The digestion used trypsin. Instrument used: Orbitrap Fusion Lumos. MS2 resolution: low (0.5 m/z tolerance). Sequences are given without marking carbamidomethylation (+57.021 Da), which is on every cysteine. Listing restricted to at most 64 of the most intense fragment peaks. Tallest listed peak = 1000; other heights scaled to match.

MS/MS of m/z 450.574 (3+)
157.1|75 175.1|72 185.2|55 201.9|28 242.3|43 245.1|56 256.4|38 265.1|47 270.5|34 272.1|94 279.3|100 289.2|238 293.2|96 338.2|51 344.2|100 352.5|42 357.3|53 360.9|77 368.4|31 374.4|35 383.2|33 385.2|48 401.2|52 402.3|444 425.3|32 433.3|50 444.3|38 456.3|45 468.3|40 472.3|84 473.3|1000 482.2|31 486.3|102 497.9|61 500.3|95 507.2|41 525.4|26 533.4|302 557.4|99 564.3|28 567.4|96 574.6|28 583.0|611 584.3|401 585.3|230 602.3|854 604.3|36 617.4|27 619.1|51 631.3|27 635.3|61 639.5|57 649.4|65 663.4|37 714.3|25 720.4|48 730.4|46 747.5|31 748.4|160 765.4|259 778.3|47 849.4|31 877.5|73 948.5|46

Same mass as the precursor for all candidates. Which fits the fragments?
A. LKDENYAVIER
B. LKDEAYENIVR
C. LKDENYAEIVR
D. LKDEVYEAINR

(D)

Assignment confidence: confident
Labelled peaks:
y4: 473.3
y5: 602.3
y3: 402.3
y6: 765.4
y2: 289.2
b6: 748.4
b4: 486.3
a5: 557.4
b5-H2O: 567.4
y2-NH3: 272.1
y1-H2O: 157.1
b7: 877.5
y1: 175.1
b3: 357.3
y3-NH3: 385.2
b6-H2O: 730.4
b8: 948.5
b2: 242.3
b4-H2O: 468.3
y6^2+: 383.2